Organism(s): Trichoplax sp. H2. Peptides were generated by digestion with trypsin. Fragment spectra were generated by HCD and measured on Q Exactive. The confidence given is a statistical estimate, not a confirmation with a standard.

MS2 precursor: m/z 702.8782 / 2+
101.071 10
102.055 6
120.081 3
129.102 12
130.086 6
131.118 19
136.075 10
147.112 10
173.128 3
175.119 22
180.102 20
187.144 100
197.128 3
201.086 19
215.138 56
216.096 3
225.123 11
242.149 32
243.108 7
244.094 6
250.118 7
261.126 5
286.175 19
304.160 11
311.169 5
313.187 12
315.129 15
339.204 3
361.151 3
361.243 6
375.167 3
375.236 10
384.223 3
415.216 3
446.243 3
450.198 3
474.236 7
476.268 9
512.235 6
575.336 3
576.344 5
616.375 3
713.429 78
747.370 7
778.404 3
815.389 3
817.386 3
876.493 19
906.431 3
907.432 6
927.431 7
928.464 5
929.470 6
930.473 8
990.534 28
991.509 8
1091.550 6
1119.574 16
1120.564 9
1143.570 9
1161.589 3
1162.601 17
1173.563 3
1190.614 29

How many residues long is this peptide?
12 amino acid residues.

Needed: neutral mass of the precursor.
The value is 1403.742 Da, the product of (m/z − 1.00728) and 2.

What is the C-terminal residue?
Residue: arginine (R).

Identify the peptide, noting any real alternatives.
TLAENYPLQTVR (prob. 0.99)

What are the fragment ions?
175.119,y1
375.236,y3
616.375,y5
713.429,y6
876.493,y7
990.534,y8
1119.574,y9
1190.614,y10
215.138,b2
286.175,b3
415.216,b4
197.128,b2-H2O
512.235,b5-NH3
187.144,a2
201.086,AE internal
216.096,EN-CO internal
242.149,LQ internal
244.094,EN internal
315.129,AEN internal
339.204,PLQ internal
375.167,NYP internal
101.071,immonium Q
102.055,immonium E
136.075,immonium Y

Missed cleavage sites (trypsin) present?
None.

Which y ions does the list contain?
y1, y3, y5, y6, y7, y8, y9 and y10.

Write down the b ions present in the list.
b2, b3 and b4.